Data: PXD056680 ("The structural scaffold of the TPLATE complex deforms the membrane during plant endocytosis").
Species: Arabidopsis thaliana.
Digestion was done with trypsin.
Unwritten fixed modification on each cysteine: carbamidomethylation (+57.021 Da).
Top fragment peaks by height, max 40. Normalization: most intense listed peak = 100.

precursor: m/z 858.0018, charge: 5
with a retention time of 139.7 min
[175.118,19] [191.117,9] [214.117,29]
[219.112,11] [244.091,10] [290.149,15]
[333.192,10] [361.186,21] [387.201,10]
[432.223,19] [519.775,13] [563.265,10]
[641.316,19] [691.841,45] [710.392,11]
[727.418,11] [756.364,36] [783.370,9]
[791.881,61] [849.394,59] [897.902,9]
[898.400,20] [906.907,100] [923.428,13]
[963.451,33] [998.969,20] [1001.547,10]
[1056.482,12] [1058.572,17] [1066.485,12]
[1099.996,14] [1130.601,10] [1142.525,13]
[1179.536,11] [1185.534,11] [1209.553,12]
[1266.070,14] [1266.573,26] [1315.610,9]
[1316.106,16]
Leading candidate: AAAFAMGLQDIDESVHVNAFSDALDDAETNESSHPEGIRR
Probability: 0.99
Modified residues: none
Molecular formula: C180H277N53O67S
Monoisotopic mass: 4284.9618 Da
Cleavages seen: 21 of 39
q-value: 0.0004
Neutral mass: 4284.973 Da
Fragment ions:
mz,ion
175.118,y1+
191.117,internal AF-CO
214.117,b3+
219.112,internal AF
244.091,internal QD
290.149,internal AAF
333.192,a4+
361.186,b4+
432.223,b5+
519.775,y9++
563.265,b6+
641.316,y11++
691.841,y12++
710.392,y6-NH3+
727.418,y6+
756.364,y13++
783.370,y14-NH3++
791.881,y14++
849.394,y15++
897.902,y16-H2O++
898.400,y16-NH3++
906.907,y16++
963.451,y17++
998.969,y18++
1056.482,y19++
1066.485,y29+++
1099.996,y20++
1142.525,y31+++
1266.070,y23++
1266.573,y23++ iso1
1315.610,y24++
1316.106,y24++ iso1